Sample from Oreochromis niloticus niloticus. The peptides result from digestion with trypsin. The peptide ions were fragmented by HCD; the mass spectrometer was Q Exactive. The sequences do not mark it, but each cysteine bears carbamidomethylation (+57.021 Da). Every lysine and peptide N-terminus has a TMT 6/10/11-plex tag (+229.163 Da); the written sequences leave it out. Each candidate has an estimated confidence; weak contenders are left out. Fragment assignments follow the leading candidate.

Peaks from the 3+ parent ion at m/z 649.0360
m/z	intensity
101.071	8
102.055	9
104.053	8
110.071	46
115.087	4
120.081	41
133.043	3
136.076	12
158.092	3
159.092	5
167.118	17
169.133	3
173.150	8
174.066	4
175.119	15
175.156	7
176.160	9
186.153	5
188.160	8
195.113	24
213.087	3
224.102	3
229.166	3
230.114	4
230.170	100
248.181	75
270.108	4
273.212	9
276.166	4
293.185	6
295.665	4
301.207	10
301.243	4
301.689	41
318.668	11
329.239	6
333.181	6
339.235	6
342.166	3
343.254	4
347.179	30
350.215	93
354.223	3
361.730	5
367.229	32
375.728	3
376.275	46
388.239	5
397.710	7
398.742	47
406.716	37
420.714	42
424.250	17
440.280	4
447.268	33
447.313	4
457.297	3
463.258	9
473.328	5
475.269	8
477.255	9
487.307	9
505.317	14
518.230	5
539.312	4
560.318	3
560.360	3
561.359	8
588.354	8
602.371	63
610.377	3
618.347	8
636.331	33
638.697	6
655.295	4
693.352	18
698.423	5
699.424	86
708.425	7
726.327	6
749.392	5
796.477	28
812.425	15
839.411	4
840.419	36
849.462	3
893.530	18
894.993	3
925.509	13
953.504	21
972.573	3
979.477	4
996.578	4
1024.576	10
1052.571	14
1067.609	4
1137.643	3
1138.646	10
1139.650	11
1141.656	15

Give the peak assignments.
| m/z | ion |
|---|---|
| 376.28 | y1 |
| 505.32 | y2 |
| 602.37 | y3 |
| 301.69 | y3^2+ |
| 699.42 | y4 |
| 350.22 | y4^2+ |
| 796.48 | y5 |
| 398.74 | y5^2+ |
| 893.53 | y6 |
| 447.27 | y6^2+ |
| 367.23 | b1 |
| 424.25 | b2 |
| 636.33 | b4 |
| 318.67 | b4^2+ |
| 693.35 | b5 |
| 347.18 | b5^2+ |
| 840.42 | b6 |
| 420.71 | b6^2+ |
| 953.50 | b7 |
| 477.26 | b7^2+ |
| 1052.57 | b8 |
| 487.31 | y2-H2O |
| 339.24 | a1 |
| 812.43 | a6 |
| 925.51 | a7 |
| 1024.58 | a8 |
| 167.12 | int(PP-CO) |
| 195.11 | int(PP) |
| 213.09 | int(PN[Deamidated]) |
| 270.11 | int(GPN[Deamidated]) |
| 102.06 | immonium E |
| 110.07 | immonium H |
| 120.08 | immonium F |
| 230.17 | whole tag |

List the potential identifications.
HGPN[Deamidated]GFIVPPPPEK
Probability correct: 0.95

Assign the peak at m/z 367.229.
m/z 367.229 represents b1, namely the first residue (H), charge 1+.

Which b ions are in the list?
b1, b2, b4, b5, b6, b7 and b8.

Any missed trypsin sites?
None.